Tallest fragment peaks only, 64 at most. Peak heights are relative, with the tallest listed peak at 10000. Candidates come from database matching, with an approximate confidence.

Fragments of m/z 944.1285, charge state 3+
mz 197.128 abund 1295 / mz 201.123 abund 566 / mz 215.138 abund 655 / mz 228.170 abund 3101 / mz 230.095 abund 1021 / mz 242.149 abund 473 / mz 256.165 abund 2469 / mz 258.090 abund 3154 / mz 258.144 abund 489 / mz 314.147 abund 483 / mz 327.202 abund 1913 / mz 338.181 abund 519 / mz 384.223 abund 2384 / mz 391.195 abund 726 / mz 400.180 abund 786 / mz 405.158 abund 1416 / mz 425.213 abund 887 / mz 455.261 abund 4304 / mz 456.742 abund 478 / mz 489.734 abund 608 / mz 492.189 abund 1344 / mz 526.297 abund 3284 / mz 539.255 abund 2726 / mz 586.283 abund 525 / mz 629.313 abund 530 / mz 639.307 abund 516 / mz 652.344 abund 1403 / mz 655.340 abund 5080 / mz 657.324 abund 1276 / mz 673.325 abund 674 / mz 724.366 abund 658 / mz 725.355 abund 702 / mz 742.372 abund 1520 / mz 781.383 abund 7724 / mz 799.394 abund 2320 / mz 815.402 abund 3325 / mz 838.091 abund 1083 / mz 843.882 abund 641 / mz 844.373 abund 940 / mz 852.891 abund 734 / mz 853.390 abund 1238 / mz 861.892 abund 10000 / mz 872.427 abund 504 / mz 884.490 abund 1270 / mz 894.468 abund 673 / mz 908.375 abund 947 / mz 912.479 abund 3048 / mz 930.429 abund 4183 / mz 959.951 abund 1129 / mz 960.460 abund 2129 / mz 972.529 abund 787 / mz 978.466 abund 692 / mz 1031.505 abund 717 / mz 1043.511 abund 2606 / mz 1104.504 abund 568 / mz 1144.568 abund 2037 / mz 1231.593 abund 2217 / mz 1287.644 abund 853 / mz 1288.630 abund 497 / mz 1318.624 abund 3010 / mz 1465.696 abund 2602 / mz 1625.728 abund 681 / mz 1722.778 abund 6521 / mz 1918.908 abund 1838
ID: [Carbamidomethyl]-VVAGAAESGIPVPC[Carbamidomethyl]FSSTLDYINSYR
Probability correct: 0.75
Peak labels:
- 861.892: y14++
- 781.383: b9-H2O+
- 1722.778: y14+
- 655.340: b7+
- 455.261: b5+
- 930.429: y7+
- 815.402: y6+
- 526.297: b6+
- 258.090: internal PC[Carbamidomethyl]
- 228.170: a2+
- 912.479: b10+
- 1318.624: y11+
- 539.255: y4+
- 1043.511: y8+
- 1465.696: y12+
- 256.165: b2+
- 384.223: b4+
- 799.394: b9+
- 1231.593: y10+
- 960.460: y16++ isotope
- 1144.568: y9+
- 327.202: b3+
- 1918.908: y16+
- 742.372: b8+
- 405.158: internal PC[Carbamidomethyl]F
- 652.344: y5+
- 492.189: internal PC[Carbamidomethyl]FS
- 197.128: internal PV
- 853.390: y14-H2O++ isotope
- 959.951: y16++
- 230.095: internal PC[Carbamidomethyl]-CO
- 425.213: y3+
- 852.891: y14-H2O++
- 391.195: internal YIN
- 1625.728: y13+
- 894.468: b10-H2O+
- 724.366: b8-H2O+
- 215.138: internal TL
- 338.181: y2+
- 258.144: internal SGI

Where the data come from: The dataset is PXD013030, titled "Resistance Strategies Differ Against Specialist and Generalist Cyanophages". The sample: organism: Synechococcus; treatment: uninfected. Enzymatic digestion was performed using trypsin. Precursors were fragmented using HCD; instrument: Q Exactive.